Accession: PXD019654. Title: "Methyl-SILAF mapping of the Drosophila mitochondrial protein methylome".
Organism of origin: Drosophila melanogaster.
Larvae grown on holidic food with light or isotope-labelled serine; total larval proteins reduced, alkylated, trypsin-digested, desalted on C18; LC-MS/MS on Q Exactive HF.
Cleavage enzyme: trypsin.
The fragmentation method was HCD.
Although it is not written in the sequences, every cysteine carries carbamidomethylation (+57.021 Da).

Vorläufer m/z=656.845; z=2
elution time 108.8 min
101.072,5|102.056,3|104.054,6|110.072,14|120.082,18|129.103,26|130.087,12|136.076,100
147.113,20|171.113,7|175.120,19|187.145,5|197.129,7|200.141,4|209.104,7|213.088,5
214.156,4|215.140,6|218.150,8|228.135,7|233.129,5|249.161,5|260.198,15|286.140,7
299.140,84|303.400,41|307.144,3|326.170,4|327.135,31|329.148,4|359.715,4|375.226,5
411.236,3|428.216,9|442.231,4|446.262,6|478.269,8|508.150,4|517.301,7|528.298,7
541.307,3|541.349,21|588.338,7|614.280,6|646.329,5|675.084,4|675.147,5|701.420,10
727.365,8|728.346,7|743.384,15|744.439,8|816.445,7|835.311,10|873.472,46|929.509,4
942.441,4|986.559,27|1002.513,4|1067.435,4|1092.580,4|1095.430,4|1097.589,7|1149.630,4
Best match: YYIGDLAAADIK
Reliability: confident, 99%
Calculated mass: 1311.6711 Da
Explained intensity: 56%
Bond coverage: 11 of 11
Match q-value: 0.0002
Neutral mass: 1311.675 Da
Residues the ladder does not order: none
Peak annotations:
101.072,5 "?"|102.056,3 "?"|104.054,6 "?"|110.072,14 "?"|120.082,18 "?"|129.103,26 "y1-H2O"|130.087,12 "y1-NH3"|136.076,100 "Imm-Y"
147.113,20 "y1"|171.113,7 "internal IG"|175.120,19 "?"|187.145,5 "?"|197.129,7 "?"|200.141,4 "?"|209.104,7 "?"|213.088,5 "?"
214.156,4 "?"|215.140,6 "?"|218.150,8 "?"|228.135,7 "?"|233.129,5 "?"|249.161,5 "?"|260.198,15 "y2"|286.140,7 "internal IGD"
299.140,84 "a2"|303.400,41 "?"|307.144,3 "?"|326.170,4 "?"|327.135,31 "b2"|329.148,4 "internal AAAD"|359.715,4 "?"|375.226,5 "y3"
411.236,3 "?"|428.216,9 "?"|442.231,4 "?"|446.262,6 "y4"|478.269,8 "?"|508.150,4 "?"|517.301,7 "y5"|528.298,7 "?"
541.307,3 "?"|541.349,21 "?"|588.338,7 "y6"|614.280,6 "?"|646.329,5 "?"|675.084,4 "?"|675.147,5 "?"|701.420,10 "y7"
727.365,8 "?"|728.346,7 "?"|743.384,15 "?"|744.439,8 "?"|816.445,7 "y8"|835.311,10 "?"|873.472,46 "y9"|929.509,4 "?"
942.441,4 "?"|986.559,27 "y10"|1002.513,4 "?"|1067.435,4 "?"|1092.580,4 "?"|1095.430,4 "?"|1097.589,7 "?"|1149.630,4 "y11"